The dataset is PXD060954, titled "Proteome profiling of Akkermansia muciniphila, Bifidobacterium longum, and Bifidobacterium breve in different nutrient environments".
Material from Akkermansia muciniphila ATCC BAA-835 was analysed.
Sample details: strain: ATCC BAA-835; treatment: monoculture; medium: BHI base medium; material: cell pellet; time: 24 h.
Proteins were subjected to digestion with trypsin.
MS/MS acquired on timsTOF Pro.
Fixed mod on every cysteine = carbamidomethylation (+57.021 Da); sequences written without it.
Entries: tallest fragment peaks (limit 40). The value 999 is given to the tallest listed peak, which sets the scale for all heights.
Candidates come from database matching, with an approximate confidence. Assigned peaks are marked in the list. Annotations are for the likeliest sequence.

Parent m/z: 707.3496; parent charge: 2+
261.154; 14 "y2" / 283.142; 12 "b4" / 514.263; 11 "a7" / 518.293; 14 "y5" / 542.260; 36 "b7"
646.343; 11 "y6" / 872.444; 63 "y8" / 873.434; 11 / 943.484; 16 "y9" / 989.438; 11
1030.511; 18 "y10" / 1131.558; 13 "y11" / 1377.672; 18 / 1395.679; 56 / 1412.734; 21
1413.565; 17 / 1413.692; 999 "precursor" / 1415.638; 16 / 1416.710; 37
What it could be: {"PGAGTSAPEQASVNK": "90%"}
Mods: none | Elemental formula: C58H96N18O23 | Theoretical neutral mass: 1412.6896 Da | Mass error: -3.5 ppm | Matched intensity: 87% | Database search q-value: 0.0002 | From protein: Membrane protein insertase YidC (yidC, B2URJ4) | Location: 52-66 | Species: Akkermansia muciniphila